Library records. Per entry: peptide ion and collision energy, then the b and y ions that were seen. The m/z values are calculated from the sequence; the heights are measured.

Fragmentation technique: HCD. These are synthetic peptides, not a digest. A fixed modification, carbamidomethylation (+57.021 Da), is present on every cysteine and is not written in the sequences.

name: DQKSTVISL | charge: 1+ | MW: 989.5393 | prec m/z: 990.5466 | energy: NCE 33
ProductMz	Height	annotation
244.093	100	b2
332.218	7	y3
372.188	50	b3
459.220	92	b4
560.267	55	b5
659.336	100	b6
747.461	22	y7
772.420	49	b7
859.452	16	b8
//

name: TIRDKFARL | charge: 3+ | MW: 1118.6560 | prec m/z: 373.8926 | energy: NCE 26
ProductMz	Height	annotation
132.102	8	y1
215.139	6	b2
243.637	2	b4 2+
253.658	23	y4 2+
288.203	11	y2
307.685	6	b5 2+
317.705	12	y5 2+
359.240	94	y3
375.219	5	y6 2+
381.219	20	b6 2+
453.269	100	y7 2+
486.267	32	b4
494.788	5	b8 2+
506.309	95	y4
509.811	86	y8 2+
614.362	37	b5
634.404	4	y5
//

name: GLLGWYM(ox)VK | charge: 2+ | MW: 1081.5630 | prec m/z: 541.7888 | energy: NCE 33
ProductMz	Height	annotation
147.113	16	y1
171.113	41	b2
246.181	10	y2
284.197	6	b3
341.218	4	b4
371.683	4	y5 2+
393.217	20	y3
456.736	5	y7 2+
556.280	44	y4
742.359	30	y5
799.381	100	y6
912.465	30	y7
//